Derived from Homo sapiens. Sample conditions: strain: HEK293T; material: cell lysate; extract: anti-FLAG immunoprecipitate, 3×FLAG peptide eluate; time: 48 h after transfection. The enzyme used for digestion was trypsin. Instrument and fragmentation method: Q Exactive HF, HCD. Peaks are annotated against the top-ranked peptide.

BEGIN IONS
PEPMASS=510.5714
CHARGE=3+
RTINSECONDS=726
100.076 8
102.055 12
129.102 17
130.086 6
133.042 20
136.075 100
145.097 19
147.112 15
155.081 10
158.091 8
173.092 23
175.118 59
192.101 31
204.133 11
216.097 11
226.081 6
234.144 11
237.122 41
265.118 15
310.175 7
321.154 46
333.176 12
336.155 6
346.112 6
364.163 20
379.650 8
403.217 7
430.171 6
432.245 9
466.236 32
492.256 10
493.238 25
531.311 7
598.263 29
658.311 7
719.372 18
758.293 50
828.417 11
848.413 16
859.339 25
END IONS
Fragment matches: {"147.112": "y1 +K", "234.144": "y2 +S", "658.311": "y6", "828.417": "y8 +GL", "129.102": "y1-H2O", "130.086": "y1-NH3", "173.092": "y3-H2O++", "321.154": "y6-NH3++", "226.081": "b2-H2O", "216.097": "a2", "102.055": "imm. E", "133.042": "imm. C(cam)"}
Sequence: NEC(+57.02)GQLGLGHTESK
Posterior probability: 0.90
Runners-up: none found
Calculated monoisotopic mass: 1528.6940 Da
Matched intensity: 24%
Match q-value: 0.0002
From protein: E3 ISG15--protein ligase HERC5 (HERC5, Q9UII4)
Taxon: Homo sapiens
Order not shown by the fragments: N1-L6, G7-L8, G9-E12